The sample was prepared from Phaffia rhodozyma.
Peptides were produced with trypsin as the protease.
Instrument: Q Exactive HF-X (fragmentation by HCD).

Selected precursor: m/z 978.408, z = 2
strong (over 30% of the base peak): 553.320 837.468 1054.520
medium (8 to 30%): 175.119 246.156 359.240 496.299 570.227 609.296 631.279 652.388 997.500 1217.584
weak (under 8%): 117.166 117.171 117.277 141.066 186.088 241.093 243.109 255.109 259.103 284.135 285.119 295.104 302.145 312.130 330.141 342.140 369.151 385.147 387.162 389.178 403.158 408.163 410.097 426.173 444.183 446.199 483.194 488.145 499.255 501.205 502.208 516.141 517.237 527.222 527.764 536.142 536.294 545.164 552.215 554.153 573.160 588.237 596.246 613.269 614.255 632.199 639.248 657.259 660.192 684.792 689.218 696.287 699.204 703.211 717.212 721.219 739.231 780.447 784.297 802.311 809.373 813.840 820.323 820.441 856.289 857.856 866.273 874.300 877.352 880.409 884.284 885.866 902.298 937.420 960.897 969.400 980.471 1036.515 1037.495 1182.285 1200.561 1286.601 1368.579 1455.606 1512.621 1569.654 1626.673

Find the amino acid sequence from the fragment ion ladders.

The precursor at m/z 978.408, charge 2+, has a neutral mass of 1954.801 Da.

With water plus a proton (19.018) as the starting point, the y ladder from the C-terminus reads:
y1 175.119: +156.101 = R
y2 246.156: +71.037 = A
y3 359.240: +113.084 = L/I
y4 496.299: +137.059 = H
y5 553.320: +57.021 = G
y6 652.388: +99.068 = V
y7 780.447: +128.059 = Q
y8 837.468: +57.021 = G
y9 997.500: +160.032 = C(+57.02)
y10 1054.520: +57.020 = G
y11 1217.584: +163.064 = Y
y12 1368.579: +150.995 = C(+47.98)
y13 1455.606: +87.027 = S
y14 1512.621: +57.015 = G
y15 1569.654: +57.033 = G
y16 1626.673: +57.019 = G
Final y -> MH+: 329.14 = a gap (residues unknown)

b ions read from the N-terminal end; the starting point is a proton (1.007):
b? 186.088: +185.081 = a gap (could be A + N, or G + Q, in either order)
b? 243.109: +57.021 = G
b? 330.141: +87.032 = S
b? 387.162: +57.021 = G
b? 444.183: +57.021 = G
b? 501.205: +57.022 = G
b? 588.237: +87.032 = S
b? 739.231: +150.994 = C(+47.98)
b? 902.298: +163.067 = Y

Result: (185.081 Da)GSGGGSC[+47.9847]YGC[+57.0215]GQVGHLAR, incomplete where a mass is shown. Each L may be isoleucine.

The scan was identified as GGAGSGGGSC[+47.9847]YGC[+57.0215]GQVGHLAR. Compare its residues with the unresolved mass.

- GGA: calculated 185.080, observed 185.081
The peptide's calculated mass is 1954.801 Da.

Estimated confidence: 90%
What each peak is: 1054.520 (y10); 553.320 (y5); 837.468 (y8); 1217.584 (y11); 652.388 (y6); 175.119 (y1); 246.156 (y2); 997.500 (y9); 359.240 (y3); 496.299 (y4); 609.296 (y11++); 570.227 (b9-H2O); 1368.579 (y12); 527.764 (y10++); 780.447 (y7); 426.173 (b7-H2O); 369.151 (b6-H2O); 1037.495 (y10-NH3); 483.194 (b8-H2O); 739.231 (b10); 588.237 (b9); 902.298 (b11); 884.284 (b11-H2O); 721.219 (b10-H2O); 874.300 (a11); 1455.606 (y13); 312.130 (b5-H2O); 1569.654 (y15); 813.840 (y16++); 1512.621 (y14); 969.400 (precursor-H2O++); 820.441 (y8-NH3); 1200.561 (y11-NH3); 885.866 (y18++); 330.141 (b5); 243.109 (b4); 302.145 (a5); 501.205 (b8); 684.792 (y12++); 1626.673 (y16); 259.103 (internal GSGG); 387.162 (b6); 980.471 (y9-NH3); 186.088 (b3); 444.183 (b7); 536.294 (y5-NH3); 877.352 (y18-NH3++)